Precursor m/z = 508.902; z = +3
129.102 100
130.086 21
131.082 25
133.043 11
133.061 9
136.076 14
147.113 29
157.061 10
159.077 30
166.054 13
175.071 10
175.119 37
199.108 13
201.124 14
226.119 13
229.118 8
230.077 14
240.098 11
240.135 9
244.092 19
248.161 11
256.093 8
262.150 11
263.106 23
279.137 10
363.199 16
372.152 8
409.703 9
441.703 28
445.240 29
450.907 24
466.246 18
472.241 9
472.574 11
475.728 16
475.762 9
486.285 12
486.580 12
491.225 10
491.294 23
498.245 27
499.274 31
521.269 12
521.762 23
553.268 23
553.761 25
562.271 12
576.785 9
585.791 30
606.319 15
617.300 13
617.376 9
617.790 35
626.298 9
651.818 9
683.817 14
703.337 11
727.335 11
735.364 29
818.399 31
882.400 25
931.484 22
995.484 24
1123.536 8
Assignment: ASDQQLM(ox)EDKTSR (very high)
Mods: oxidation on M7 | Molecular formula: C59H101N19O26S | Calculated mass: 1523.6886 Da | Protein match: All-trans-retinol dehydrogenase [NAD(+)] ADH4 (ADH4, P08319) | Protein's organism: Homo sapiens | Measured neutral mass: 1523.684 Da | Order taken from the database: none
What each peak is:
mz,ion
131.08,a2
159.08,b2
175.12,y1
256.09,b3-H2O
262.15,y2
363.20,y3
372.15,internal DQQ
409.70,y7-CH4SO²⁺
441.70,y7²⁺
466.25,y8-CH4SO²⁺
491.29,y4
498.25,y8²⁺
553.27,y9-H2O²⁺
553.76,y9-NH3²⁺
562.27,y9²⁺
606.32,y5
617.30,y10-H2O²⁺
617.79,y10-NH3²⁺
626.30,y10²⁺
651.82,y11-CH4SO²⁺
683.82,y11²⁺
727.34,y12²⁺
735.36,y6
818.40,y7-CH4SO
882.40,y7
931.48,y8-CH4SO
995.48,y8
1123.54,y9

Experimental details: Material from Homo sapiens was analysed. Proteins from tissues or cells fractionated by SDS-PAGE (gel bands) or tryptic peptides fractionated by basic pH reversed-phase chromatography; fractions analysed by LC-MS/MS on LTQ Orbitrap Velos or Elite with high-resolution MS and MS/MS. Sample details: clinical group: histologically normal; time: fetal; material: gut; extract: basic reversed-phase peptide fractionation; method: basic reversed-phase fractionation, LTQ Orbitrap Elite; fraction: 08. Which fragmentation method? HCD.